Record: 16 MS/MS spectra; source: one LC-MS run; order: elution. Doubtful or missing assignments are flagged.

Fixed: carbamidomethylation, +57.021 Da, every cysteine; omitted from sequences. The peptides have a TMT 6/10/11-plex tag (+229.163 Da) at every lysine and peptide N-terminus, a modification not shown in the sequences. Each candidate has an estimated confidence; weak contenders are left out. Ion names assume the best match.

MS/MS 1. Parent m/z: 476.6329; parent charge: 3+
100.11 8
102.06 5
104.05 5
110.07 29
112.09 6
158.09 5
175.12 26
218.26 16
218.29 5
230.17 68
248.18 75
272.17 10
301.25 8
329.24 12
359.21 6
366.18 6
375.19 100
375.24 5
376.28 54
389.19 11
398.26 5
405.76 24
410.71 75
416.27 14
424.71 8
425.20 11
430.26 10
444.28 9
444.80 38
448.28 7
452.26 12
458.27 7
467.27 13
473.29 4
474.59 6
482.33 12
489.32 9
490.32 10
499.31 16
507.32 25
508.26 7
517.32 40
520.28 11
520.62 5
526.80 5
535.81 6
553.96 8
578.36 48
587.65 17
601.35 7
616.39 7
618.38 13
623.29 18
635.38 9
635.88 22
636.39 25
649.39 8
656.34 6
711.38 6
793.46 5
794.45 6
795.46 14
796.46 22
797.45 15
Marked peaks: none
Sequence: none found

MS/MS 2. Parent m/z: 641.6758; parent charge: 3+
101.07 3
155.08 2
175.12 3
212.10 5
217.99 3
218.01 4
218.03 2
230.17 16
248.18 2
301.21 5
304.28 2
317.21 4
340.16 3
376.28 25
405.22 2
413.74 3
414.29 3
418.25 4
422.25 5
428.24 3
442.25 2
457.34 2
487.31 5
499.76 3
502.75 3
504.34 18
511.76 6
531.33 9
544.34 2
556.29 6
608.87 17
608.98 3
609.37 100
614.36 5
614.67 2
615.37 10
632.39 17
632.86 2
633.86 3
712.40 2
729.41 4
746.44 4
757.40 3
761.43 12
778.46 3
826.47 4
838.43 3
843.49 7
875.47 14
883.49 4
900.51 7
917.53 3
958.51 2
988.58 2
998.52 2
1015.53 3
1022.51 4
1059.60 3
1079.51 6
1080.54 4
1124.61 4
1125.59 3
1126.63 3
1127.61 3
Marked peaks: 101.07 -> immonium Q; 155.08 -> internal-GP; 212.10 -> internal-PN; 230.17 -> intact tag; 317.21 -> b1; 340.16 -> internal-PNQ; 376.28 -> y1; 413.74 -> y5-NH3(2+); 418.25 -> b2; 422.25 -> y5(2+); 442.25 -> y6-NH3(2+); 487.31 -> y2-NH3; 504.34 -> y2; 531.33 -> b3; 614.36 -> b4-H2O; 615.37 -> y3-NH3; 632.39 -> b4; 729.41 -> y4-NH3; 746.44 -> y4; 761.43 -> b5; 826.47 -> y5-NH3; 843.49 -> y5; 875.47 -> b6; 883.49 -> y6-NH3; 900.51 -> y6; 958.51 -> b7-CH4SO; 1015.53 -> b8-CH4SO; 1022.51 -> b7; 1079.51 -> b8
Sequence: STLTENM(ox)GPNQQK at M+1
Confidence in the match: high
Explained intensity: 49% | Protein: E3 SUMO-protein ligase RanBP2 (Ranbp2, A0A8I5YC36) | Position in protein: 1103-1115 | Taxon: Rattus norvegicus | Stretches of unproven order: N10-Q11

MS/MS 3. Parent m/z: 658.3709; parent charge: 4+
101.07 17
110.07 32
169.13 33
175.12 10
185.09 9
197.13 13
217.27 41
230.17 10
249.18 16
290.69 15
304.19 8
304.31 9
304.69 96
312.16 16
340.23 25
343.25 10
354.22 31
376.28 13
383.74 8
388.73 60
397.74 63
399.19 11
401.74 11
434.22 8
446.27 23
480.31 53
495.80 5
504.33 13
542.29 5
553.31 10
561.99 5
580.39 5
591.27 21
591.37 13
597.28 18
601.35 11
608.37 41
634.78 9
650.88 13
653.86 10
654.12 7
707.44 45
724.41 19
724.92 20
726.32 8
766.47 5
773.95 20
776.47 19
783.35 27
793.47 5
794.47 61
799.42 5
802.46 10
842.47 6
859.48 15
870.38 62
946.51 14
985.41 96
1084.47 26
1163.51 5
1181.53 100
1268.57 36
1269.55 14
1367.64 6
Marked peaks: 101.07 -> immonium Q; 110.07 -> immonium H; 230.17 -> intact tag; 376.28 -> y1; 401.74 -> y5(2+); 504.33 -> y2; 542.29 -> y8(2+); 561.99 -> b10(3+); 591.37 -> y3; 601.35 -> b6(2+); 650.88 -> b7(2+); 653.86 -> prec-NH3(4+); 654.12 -> prec-NH3(4+)+i; 724.41 -> b8(2+); 724.92 -> b8(2+)+i; 773.95 -> b9(2+); 802.46 -> y5; 842.47 -> b10(2+); 859.48 -> y6; 946.51 -> y7
Sequence: VKEEQEVFVHSGPNSQK at M+1
Confidence in the match: fairly high
Explained intensity: 18% | Protein: A-kinase anchor protein 12 (Akap12, Q5QD51) | Position in protein: 1245-1261 | Taxon: Rattus norvegicus | Stretches of unproven order: V1-E6, P13-N14

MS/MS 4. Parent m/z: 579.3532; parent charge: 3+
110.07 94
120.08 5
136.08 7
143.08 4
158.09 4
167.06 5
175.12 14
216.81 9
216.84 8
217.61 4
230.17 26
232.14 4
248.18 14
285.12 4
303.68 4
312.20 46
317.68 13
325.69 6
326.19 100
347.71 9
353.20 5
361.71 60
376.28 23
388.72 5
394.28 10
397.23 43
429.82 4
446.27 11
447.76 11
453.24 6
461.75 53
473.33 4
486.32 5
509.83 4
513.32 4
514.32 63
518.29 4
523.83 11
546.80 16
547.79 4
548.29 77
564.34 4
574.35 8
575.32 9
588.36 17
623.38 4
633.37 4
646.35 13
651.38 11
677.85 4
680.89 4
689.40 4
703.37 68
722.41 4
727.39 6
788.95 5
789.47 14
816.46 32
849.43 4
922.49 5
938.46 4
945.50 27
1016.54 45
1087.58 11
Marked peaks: 230.17 -> intact tag; 376.28 -> y1; 394.28 -> b3(2+); 523.83 -> b5(2+); 574.35 -> b6(2+); 588.36 -> y3; 689.40 -> y4; 849.43 -> y5
Sequence: KLSVCTPDK at M+1
Confidence in the match: low

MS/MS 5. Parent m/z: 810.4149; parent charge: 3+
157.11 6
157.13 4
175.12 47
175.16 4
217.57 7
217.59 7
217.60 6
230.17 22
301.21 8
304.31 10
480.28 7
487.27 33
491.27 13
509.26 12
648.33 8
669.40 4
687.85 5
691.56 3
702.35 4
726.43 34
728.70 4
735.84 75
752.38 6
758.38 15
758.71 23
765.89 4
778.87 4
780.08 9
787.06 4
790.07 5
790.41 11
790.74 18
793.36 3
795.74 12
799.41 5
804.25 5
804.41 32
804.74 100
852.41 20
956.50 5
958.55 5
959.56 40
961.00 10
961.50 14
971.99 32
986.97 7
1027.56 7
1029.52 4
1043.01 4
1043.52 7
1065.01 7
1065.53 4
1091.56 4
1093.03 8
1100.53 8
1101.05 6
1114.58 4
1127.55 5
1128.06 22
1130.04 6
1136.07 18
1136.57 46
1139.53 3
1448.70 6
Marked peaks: none
Sequence: no peptide assigned

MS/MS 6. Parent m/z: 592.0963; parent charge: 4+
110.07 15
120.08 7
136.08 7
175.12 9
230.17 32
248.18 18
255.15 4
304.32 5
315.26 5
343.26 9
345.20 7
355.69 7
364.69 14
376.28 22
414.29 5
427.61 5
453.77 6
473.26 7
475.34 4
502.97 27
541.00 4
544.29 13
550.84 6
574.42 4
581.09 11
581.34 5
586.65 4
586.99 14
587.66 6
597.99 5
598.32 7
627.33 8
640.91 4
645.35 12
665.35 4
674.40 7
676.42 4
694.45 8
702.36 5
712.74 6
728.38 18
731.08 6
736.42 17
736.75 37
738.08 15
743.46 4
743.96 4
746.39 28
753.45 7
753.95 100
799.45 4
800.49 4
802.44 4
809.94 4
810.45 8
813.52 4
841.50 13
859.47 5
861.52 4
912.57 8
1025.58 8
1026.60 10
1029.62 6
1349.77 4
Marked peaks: none
Sequence: no peptide assigned

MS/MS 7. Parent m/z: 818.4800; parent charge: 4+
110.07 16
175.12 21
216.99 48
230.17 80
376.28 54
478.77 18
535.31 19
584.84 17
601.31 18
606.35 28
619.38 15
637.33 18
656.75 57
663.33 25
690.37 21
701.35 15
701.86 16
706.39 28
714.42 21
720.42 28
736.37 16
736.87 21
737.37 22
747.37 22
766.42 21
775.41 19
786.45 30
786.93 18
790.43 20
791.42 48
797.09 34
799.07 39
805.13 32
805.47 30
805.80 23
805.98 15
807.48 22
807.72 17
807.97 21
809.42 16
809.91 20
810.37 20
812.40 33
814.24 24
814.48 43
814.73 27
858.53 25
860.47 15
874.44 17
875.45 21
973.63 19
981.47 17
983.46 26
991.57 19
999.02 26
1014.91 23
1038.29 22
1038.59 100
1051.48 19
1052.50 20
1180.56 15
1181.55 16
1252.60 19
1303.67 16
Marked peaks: none
Sequence: unknown

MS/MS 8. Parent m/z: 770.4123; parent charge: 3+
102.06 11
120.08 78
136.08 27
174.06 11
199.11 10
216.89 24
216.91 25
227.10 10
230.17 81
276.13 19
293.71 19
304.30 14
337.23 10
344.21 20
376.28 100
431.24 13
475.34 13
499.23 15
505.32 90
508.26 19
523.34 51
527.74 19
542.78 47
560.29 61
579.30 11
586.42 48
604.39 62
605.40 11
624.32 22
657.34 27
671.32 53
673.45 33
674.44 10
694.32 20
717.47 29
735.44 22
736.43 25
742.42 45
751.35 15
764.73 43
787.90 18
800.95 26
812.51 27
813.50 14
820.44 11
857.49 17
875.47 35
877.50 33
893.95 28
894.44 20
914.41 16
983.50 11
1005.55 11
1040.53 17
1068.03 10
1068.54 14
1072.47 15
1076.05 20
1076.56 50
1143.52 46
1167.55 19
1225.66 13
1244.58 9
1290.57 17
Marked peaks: none
Sequence: unidentified

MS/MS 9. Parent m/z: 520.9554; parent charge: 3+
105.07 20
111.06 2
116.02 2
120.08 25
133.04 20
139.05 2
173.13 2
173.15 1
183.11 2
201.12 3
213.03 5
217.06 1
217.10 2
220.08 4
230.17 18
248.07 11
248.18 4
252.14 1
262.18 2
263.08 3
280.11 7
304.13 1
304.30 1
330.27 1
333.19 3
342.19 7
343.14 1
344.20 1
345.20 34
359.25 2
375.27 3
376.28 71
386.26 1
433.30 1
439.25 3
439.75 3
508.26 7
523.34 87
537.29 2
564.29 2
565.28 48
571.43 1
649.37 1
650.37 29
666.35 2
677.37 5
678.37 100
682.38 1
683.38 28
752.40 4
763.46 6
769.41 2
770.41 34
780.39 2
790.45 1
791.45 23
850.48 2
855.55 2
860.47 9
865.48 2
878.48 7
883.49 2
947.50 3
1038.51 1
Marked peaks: 120.08 -> immonium F; 133.04 -> immonium C(cam); 173.13 -> internal-LS-CO; 183.11 -> internal-LS-H2O; 201.12 -> internal-LS; 220.08 -> internal-SC-CO; 230.17 -> intact tag; 248.07 -> internal-SC; 262.18 -> y2(2+); 342.19 -> y3(2+); 345.20 -> b1; 359.25 -> y1-NH3; 376.28 -> y1; 508.26 -> b2; 523.34 -> y2; 537.29 -> a3; 565.28 -> b3; 650.37 -> a4; 666.35 -> y3-NH3; 678.37 -> b4; 683.38 -> y3; 752.40 -> y4-H2O; 763.46 -> a5; 770.41 -> y4; 791.45 -> b5; 850.48 -> a6; 860.47 -> b6-H2O; 865.48 -> y5-H2O; 878.48 -> b6; 883.49 -> y5; 1038.51 -> b7
Sequence: N(deam)YGLLSCFK
Confidence in the match: high
Precursor mass error: +1.3 ppm | Explained intensity: 87% | Protein: Somatotropin (Gh1, P01244) | Position in protein: 183-191 | Taxon: Rattus norvegicus | Stretches of unproven order: none

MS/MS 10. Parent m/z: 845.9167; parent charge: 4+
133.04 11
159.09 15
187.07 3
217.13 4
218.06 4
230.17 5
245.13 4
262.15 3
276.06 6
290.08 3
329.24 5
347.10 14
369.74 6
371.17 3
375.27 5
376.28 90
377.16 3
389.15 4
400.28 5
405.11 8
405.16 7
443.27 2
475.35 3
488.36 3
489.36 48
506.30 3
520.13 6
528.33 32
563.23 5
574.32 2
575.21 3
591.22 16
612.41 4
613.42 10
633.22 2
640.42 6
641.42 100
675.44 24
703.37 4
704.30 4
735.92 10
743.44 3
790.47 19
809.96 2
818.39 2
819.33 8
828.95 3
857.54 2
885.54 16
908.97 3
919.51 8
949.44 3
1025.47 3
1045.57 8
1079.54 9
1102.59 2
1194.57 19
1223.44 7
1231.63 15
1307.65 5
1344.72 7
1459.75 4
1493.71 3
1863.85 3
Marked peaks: 133.04 -> immonium C(cam); 230.17 -> intact tag; 347.10 -> internal-CGE; 376.28 -> y1; 389.15 -> internal-CID; 475.35 -> y2; 574.32 -> b3; 612.41 -> y3; 703.37 -> b4; 735.92 -> y10(2+); 743.44 -> y4; 818.39 -> b5; 828.95 -> y12(2+); 908.97 -> y13(2+)
Sequence: ACIEN(deam)GTSCIDICGEPQFLELMHVK
Confidence in the match: fairly high
Precursor mass error: +1.5 ppm | Explained intensity: 24% | Protein: Saccharopine dehydrogenase-like oxidoreductase (Sccpdh, Q6AY30) | Position in protein: 112-136 | Taxon: Rattus norvegicus | Stretches of unproven order: A1-I3, G6-I12, G14-E15, P16-L21

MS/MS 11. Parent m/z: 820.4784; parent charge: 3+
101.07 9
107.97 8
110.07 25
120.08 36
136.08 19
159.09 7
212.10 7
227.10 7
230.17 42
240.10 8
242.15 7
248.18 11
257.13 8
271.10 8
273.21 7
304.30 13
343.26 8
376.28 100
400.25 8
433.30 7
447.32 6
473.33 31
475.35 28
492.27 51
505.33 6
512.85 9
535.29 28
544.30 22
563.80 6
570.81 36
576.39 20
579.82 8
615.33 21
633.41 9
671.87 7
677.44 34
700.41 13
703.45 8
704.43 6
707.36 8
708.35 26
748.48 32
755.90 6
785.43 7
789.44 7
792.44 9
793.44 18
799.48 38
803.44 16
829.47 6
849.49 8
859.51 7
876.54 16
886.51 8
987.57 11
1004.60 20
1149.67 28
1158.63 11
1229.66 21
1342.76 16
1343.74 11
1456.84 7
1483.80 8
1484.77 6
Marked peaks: 101.07 -> immonium Q; 230.17 -> intact tag; 376.28 -> y1; 475.35 -> y2; 576.39 -> y3; 677.44 -> y4; 700.41 -> b4; 748.48 -> y5; 799.48 -> b5; 859.51 -> y6-NH3; 876.54 -> y6; 886.51 -> b6; 987.57 -> y7-NH3; 1004.60 -> y7; 1158.63 -> b9; 1229.66 -> b10; 1342.76 -> b11
Sequence: DIELVSNSAALIQQATTVK
Confidence in the match: high
Precursor mass error: +3.5 ppm | Explained intensity: 41% | Stretches of unproven order: D1-L4, N7-A9

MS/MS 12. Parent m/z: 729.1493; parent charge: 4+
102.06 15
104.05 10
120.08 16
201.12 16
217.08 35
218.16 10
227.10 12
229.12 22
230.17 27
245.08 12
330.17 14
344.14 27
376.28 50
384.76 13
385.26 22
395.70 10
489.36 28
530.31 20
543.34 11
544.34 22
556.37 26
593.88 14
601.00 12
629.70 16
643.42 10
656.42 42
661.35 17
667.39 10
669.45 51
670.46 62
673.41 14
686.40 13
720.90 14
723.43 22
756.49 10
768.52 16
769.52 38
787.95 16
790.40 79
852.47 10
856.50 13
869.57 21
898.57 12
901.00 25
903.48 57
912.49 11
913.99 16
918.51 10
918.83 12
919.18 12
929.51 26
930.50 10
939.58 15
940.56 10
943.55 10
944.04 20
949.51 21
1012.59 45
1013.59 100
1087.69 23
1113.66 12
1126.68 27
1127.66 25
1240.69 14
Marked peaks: 102.06 -> immonium E; 104.05 -> immonium M; 230.17 -> intact tag; 376.28 -> y1; 489.36 -> y2; 530.31 -> b3; 661.35 -> b4; 720.90 -> y10(2+); 723.43 -> y4-NH3; 790.40 -> b5; 852.47 -> y5-NH3; 903.48 -> b6; 913.99 -> y14(2+); 949.51 -> y15(2+)
Sequence: NSVMELIAN(deam)GTLSILEEENHIK
Confidence in the match: fairly high
Precursor mass error: +3.8 ppm | Explained intensity: 27% | Stretches of unproven order: N1-V3, N9-L12, S13-H20

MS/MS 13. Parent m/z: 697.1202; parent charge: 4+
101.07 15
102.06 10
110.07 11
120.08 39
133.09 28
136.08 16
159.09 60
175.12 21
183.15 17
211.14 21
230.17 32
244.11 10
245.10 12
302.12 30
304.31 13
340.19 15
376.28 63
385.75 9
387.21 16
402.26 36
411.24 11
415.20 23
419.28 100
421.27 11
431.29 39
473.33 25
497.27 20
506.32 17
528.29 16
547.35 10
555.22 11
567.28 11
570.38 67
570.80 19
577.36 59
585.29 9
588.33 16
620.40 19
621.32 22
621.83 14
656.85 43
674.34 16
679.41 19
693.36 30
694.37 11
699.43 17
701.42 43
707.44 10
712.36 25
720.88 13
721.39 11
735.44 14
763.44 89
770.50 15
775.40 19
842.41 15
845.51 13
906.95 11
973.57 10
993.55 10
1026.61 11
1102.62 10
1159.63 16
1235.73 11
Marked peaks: 101.07 -> immonium Q; 110.07 -> immonium H; 120.08 -> immonium F; 136.08 -> immonium Y; 159.09 -> immonium W; 183.15 -> internal-PL-CO; 211.14 -> internal-PL; 230.17 -> intact tag; 244.11 -> internal-GW; 340.19 -> internal-PLQ(deam); 376.28 -> y1; 473.33 -> y2; 497.27 -> y8(2+); 506.32 -> b2; 570.38 -> y3; 570.80 -> y9(2+); 577.36 -> b3; 621.32 -> y10(2+); 656.85 -> y11(2+); 707.44 -> y4; 712.36 -> y12-NH3(2+); 720.88 -> y12(2+); 735.44 -> a4; 763.44 -> b4; 906.95 -> y15(2+); 973.57 -> b6; 993.55 -> y8; 1102.62 -> b7; 1159.63 -> b8
Sequence: YIAWPLQ(deam)GWQATFGGGDHPPK
Confidence in the match: high
Precursor mass error: +3.1 ppm | Explained intensity: 53% | Protein: Glutathione S-transferase class-mu 26 kDa isozyme (P08515) | Position in protein: 198-218 | Taxon: Schistosoma japonicum | Stretches of unproven order: Y1-I2, P5-L6, G14-D17

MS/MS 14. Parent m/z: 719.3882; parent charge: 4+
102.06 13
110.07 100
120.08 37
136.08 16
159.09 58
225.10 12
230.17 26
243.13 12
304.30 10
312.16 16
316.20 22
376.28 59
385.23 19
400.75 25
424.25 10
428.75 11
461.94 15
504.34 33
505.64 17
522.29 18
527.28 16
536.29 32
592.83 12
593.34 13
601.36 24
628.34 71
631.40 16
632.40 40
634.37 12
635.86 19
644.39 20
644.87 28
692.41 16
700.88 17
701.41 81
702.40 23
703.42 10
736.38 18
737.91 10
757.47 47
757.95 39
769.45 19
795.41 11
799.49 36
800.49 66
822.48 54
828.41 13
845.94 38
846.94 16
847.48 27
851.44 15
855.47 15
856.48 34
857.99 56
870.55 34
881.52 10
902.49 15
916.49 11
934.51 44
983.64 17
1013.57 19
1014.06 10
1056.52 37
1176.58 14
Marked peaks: 102.06 -> immonium E; 110.07 -> immonium H; 120.08 -> immonium F; 159.09 -> immonium W; 230.17 -> intact tag; 376.28 -> y1; 385.23 -> y4(2+); 428.75 -> y5(2+); 504.34 -> y2; 527.28 -> b7-H2O(2+); 536.29 -> b7(2+); 592.83 -> b8(2+); 632.40 -> y3; 736.38 -> b11(2+); 737.91 -> y10(2+); 769.45 -> y4; 795.41 -> y11(2+); 845.94 -> y12(2+); 847.48 -> b5; 851.44 -> b13-H2O(2+); 856.48 -> y5; 902.49 -> y13(2+); 916.49 -> b6-H2O; 934.51 -> b6
Sequence: IFIDESHITDAFTWLSHQQK
Confidence in the match: high
Precursor mass error: +4.1 ppm | Explained intensity: 41% | Protein: C3 and PZP-like, alpha-2-macroglobulin domain containing 8 (Mug6, A0A8I6AG69) | Position in protein: 1060-1079 | Taxon: Rattus norvegicus | Stretches of unproven order: I1-E5, F12-L15

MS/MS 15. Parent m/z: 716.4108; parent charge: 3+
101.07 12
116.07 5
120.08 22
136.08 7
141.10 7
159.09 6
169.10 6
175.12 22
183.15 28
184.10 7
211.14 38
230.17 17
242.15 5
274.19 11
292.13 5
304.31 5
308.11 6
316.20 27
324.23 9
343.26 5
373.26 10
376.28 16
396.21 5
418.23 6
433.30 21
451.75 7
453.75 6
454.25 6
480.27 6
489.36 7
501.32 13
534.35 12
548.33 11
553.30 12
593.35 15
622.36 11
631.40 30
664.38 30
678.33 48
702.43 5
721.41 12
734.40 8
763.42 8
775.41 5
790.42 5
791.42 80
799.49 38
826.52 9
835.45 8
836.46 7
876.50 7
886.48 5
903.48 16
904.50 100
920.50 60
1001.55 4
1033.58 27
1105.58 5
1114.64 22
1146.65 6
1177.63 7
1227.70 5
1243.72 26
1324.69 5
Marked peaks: 101.07 -> immonium Q; 136.08 -> immonium Y; 159.09 -> immonium W; 175.12 -> y1; 183.15 -> internal-LP-CO; 211.14 -> internal-LP; 230.17 -> intact tag; 242.15 -> internal-IQ; 274.19 -> y2; 292.13 -> internal-QY; 324.23 -> internal-LLP; 373.26 -> y3; 622.36 -> y10(2+); 664.38 -> y5; 678.33 -> b3; 763.42 -> a4; 775.41 -> y6-NH3; 791.42 -> b4; 876.50 -> a5; 904.50 -> b5; 920.50 -> y7; 1001.55 -> b6; 1033.58 -> y8; 1114.64 -> b7; 1146.65 -> y9; 1243.72 -> y10
Sequence: W(diox)TELLPLIQQYQVVR
Confidence in the match: fairly high
Precursor mass error: +5.4 ppm | Explained intensity: 60% | Protein: Ribonuclease inhibitor (Rnh1, P29315) | Position in protein: 15-29 | Taxon: Rattus norvegicus | Stretches of unproven order: W1-E3, Y11-Q12

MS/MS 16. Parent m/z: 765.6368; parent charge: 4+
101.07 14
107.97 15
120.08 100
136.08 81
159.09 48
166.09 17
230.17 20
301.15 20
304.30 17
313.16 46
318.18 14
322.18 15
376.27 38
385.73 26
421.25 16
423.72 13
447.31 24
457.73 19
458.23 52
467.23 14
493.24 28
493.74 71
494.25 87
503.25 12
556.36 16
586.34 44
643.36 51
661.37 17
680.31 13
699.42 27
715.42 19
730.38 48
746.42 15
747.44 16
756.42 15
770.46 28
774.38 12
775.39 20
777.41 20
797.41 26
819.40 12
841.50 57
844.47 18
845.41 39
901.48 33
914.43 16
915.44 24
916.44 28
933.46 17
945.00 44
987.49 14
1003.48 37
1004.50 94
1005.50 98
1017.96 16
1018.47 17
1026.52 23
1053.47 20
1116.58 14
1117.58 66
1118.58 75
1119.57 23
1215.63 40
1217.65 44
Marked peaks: 101.07 -> immonium Q; 136.08 -> immonium Y; 230.17 -> intact tag; 322.18 -> y6(2+); 586.34 -> b3; 643.36 -> y6; 699.42 -> b4; 730.38 -> y7; 770.46 -> b5; 841.50 -> b6; 845.41 -> y8; 1017.96 -> y17(2+); 1053.47 -> y18(2+)
Sequence: VEQIAAIAQELNELDYYDSPSVNAR with a sodium ion in place of a proton (+21.982 Da) (unlocalised)
Confidence in the match: low

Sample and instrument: The sample material stems from Rattus norvegicus. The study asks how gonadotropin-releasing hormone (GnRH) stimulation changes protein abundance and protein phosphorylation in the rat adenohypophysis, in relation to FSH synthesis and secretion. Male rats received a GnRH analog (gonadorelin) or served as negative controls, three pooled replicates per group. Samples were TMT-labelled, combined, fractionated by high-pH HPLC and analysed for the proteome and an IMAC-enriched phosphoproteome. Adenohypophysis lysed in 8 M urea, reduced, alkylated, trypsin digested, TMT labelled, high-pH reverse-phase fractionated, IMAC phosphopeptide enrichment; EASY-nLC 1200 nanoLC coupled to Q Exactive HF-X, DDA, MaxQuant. Experimental condition: material: adenohypophysis; multiplexed conditions: negative control and GnRH (gonadorelin) treated. Protease used: trypsin. Fragmentation was done with HCD.